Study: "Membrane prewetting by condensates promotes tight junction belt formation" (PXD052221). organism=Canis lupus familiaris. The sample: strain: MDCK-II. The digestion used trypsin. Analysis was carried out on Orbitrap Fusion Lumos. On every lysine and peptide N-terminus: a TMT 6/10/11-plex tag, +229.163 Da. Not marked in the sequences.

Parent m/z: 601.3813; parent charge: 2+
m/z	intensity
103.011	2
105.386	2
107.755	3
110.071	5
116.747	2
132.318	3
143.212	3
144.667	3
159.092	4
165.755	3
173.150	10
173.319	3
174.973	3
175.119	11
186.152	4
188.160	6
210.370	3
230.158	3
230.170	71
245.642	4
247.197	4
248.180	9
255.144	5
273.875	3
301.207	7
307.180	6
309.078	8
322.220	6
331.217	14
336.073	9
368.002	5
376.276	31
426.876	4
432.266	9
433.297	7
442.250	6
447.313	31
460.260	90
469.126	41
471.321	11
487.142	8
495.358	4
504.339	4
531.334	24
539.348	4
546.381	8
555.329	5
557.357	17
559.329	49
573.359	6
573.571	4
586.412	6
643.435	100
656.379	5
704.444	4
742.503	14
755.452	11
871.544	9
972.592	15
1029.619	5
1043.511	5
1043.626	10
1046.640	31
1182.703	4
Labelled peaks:
- 643.435: y4
- 460.260: b2
- 230.170: cleaved tag
- 559.329: b3
- 376.276: y1
- 447.313: y2
- 531.334: a3
- 742.503: y5
- 331.217: b1
- 755.452: b5
- 871.544: y6
- 432.266: a2
- 546.381: y3
- 442.250: b2-18
- 322.220: y4^2+
- 656.379: b4
Top candidate: TEVPVAK (secure)
Formula: C49[13C]8H98N10[15N]2O15 | Precursor error: -0.3 ppm | Explained intensity: 59% | Order taken from the database: none